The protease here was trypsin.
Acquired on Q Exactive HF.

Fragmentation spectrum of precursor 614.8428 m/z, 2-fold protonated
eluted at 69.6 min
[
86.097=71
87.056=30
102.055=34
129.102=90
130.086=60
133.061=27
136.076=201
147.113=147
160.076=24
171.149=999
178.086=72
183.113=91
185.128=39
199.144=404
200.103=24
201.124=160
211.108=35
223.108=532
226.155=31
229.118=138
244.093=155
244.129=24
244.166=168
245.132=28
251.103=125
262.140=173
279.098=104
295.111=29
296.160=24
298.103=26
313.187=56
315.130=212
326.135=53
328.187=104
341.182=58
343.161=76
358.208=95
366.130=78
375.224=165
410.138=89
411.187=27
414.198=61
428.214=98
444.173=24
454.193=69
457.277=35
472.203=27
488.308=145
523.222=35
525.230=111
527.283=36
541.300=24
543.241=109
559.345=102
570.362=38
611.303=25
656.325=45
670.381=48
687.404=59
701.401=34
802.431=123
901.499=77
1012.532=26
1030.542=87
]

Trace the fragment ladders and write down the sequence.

A neutral mass of 1227.671 Da follows from the precursor at m/z 614.8428 with charge 2+.

y ions read from the C-terminal end; the starting point is water plus a proton (19.018):
y1 147.113: +128.095 = K
y2 262.140: +115.027 = D
y3 375.224: +113.084 = L/I
y4 488.308: +113.084 = L/I
y5 559.345: +71.037 = A
y6 687.404: +128.059 = Q
y7 802.431: +115.027 = D
y8 901.499: +99.068 = V
y9 1030.542: +129.043 = E
The gap from the last y ion to the whole peptide (MH+) is 198.14, which corresponds to a gap consistent with V + V

b fragments, read from the N-terminus, starting with one proton (1.007):
b2 199.144: +198.137 = a gap consistent with V + V
b3 328.187: +129.043 = E

What the steps support is <gap 198.137>EVDQALLDK; they leave the rest open. L is written for L/I.

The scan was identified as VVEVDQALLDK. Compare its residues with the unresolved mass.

198.137: VV, 198.137 by calculation
The whole peptide comes to 1227.671 Da, against 1227.671 measured.

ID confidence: 0.99
Annotated peaks: 86.097 -> L/I immonium, 102.055 -> E immonium, 129.102 -> y1-H2O, 130.086 -> y1-NH3, 147.113 -> y1, 171.149 -> a2, 185.128 -> internal-AL, 199.144 -> b2, 200.103 -> internal-QA, 201.124 -> internal-VE-CO, 211.108 -> internal-VE-H2O, 229.118 -> internal-VE, 244.093 -> internal-DQ, 244.129 -> y2-H2O, 262.140 -> y2, 313.187 -> internal-QAL, 315.130 -> internal-DQA, 328.187 -> b3, 343.161 -> internal-VDQ, 375.224 -> y3, 414.198 -> internal-VDQA, 428.214 -> internal-DQAL, 472.203 -> internal-EVDQ, 488.308 -> y4, 559.345 -> y5, 670.381 -> y6-NH3, 687.404 -> y6, 802.431 -> y7, 901.499 -> y8, 1012.532 -> y9-H2O, 1030.542 -> y9
Probably mixed in: SYDYMLVNPK, 2+, precursor 615.30. Ions: 244.166 -> y2, 251.103 -> b2, 358.208 -> y3, 366.130 -> b3, 457.277 -> y4, 570.362 -> y5, 701.401 -> y6